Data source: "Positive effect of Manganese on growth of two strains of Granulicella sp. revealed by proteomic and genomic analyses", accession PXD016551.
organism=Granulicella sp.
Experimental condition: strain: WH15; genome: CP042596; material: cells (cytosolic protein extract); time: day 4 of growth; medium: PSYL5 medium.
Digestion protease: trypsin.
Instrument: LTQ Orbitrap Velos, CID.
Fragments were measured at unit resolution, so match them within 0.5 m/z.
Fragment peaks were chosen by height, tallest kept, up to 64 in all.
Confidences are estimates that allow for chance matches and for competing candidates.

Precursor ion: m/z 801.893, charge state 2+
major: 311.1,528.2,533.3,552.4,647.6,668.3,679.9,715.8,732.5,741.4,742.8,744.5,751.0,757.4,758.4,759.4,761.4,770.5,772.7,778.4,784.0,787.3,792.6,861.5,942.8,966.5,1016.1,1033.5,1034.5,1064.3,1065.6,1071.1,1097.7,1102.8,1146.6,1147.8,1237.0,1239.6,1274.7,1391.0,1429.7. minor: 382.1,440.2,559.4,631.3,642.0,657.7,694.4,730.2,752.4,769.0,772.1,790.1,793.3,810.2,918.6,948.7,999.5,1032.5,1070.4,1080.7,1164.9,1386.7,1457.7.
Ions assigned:
- y(4), 533.3
- y(6) +AQ, 732.5
- y(7) +E, 861.5
- y(8) +G, 918.6
- y(9) +N[Deamidated], 1033.5
- y(10) +L, 1146.6
- y(12) +GA, 1274.7
- y(14)++ +AL, 730.2
- b(7)-H2O, 552.4
- b(13)-NH3, 1239.6
- parent-H2O++, 793.3
- y(9) 13C, 1034.5
Match: GSALGALN[Deamidated]GEAQWEAK
How sure: almost certain, 99%
Lower-ranked matches: none found
Modifications: deamidation on N8; Chemical formula: C69H107N19O25; Monoisotopic mass: 1601.7686 Da; Explained intensity: 30%; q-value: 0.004; Measured neutral mass: 1601.771 Da; Order not fixed by the main ion series: G1-S2, A3-L4, G5-A6, A11-Q12, W13-K16